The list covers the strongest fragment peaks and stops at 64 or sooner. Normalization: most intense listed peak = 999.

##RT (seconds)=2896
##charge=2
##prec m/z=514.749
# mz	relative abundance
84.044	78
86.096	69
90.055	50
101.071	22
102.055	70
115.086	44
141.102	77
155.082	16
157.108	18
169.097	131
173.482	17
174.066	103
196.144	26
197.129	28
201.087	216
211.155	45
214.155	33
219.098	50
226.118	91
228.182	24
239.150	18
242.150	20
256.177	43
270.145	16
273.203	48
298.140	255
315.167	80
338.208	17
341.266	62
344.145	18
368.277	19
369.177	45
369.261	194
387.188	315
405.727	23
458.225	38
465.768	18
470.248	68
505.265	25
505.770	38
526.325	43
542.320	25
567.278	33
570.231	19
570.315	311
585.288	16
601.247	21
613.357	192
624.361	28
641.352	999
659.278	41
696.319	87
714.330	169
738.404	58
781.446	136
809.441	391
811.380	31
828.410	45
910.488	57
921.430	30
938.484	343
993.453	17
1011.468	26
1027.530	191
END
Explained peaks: {"90.055": "y1+ +A", "315.167": "y3+ +PQ", "242.150": "b2+ +QI", "585.288": "b5+ +IDD", "714.330": "b6+ +E", "811.380": "b7+ +P", "201.087": "y2-NH3+", "298.140": "y3-NH3+", "338.208": "b3-NH3+", "567.278": "b5-H2O+", "696.319": "b6-H2O+", "921.430": "b8-H2O+", "101.071": "a1+", "214.155": "a2+", "84.044": "immonium E-H2O", "86.096": "immonium L/I", "102.055": "immonium E"}
Putative peptide: QIIDDEPQA (prob. 0.99)
Mods: none; Formula: C43H69N11O18; Explained intensity: 22%; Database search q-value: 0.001; Protein: Ras-related protein Rab-21 (RAB21, Q9UL25); Protein positions: 206-214; Taxon: Homo sapiens; Observed mass: 1027.483 Da; Order not shown by the fragments: Q1-I2, I3-D5

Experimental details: The sample was obtained from Homo sapiens. Sample conditions: run type: fraction series; strain: SK-N-MC expressing HLA-A*02:01; material: cells; health: Ewing sarcoma; treatment: untreated; extract: HLA class I peptides (bb7.2 immunoprecipitation); fraction: 2. There was no protease digestion in this experiment. Note that the instrument was Orbitrap Fusion.